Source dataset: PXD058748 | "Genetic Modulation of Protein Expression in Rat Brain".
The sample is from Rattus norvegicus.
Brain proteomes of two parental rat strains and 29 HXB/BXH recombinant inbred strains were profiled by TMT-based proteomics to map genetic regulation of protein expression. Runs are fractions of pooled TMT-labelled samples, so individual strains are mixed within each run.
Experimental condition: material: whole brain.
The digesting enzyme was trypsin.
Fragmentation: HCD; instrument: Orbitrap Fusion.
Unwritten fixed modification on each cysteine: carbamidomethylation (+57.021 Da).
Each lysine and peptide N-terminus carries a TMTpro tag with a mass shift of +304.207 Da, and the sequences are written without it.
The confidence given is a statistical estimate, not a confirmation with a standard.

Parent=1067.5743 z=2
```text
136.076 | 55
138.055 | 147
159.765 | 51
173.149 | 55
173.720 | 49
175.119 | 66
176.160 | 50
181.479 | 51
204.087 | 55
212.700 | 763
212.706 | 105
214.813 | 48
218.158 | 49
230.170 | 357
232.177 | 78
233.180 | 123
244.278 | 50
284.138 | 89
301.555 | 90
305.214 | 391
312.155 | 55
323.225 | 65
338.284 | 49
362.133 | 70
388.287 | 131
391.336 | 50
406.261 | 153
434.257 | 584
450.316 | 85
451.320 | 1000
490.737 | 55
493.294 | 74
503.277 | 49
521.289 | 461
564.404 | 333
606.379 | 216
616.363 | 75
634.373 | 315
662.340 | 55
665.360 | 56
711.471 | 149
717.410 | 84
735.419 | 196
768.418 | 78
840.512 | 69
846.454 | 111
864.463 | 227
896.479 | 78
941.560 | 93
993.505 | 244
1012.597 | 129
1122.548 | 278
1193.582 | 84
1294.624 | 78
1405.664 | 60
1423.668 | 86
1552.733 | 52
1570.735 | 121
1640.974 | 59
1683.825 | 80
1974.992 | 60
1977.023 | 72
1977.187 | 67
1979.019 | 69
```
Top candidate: ESLTEEEATEFLK (99%)
Elemental formula: C82[13C]14H154N16[15N]4O33
Theoretical neutral mass: 2133.1338 Da
Error: +0.1 ppm
Explained intensity: 62%
Cleavages seen: 12 of 12
Observed mass: 2133.134 Da
Peak labels: 451.320: y1, 434.257: b1, 521.289: b2, 305.214: intact tag, 564.404: y2, 634.373: b3, 1122.548: b7, 993.505: b6, 864.463: b5, 606.379: a3, 735.419: b4, 406.261: a1, 711.471: y3, 1012.597: y6, 1570.735: b11, 846.454: b5-H2O, 941.560: y5, 1423.668: b10, 1193.582: b8, 717.410: b4-H2O, 1683.825: b12, 1294.624: b9, 616.363: b3-H2O, 493.294: a2, 840.512: y4, 1405.664: b10-H2O, 1552.733: b11-H2O, 503.277: b2-H2O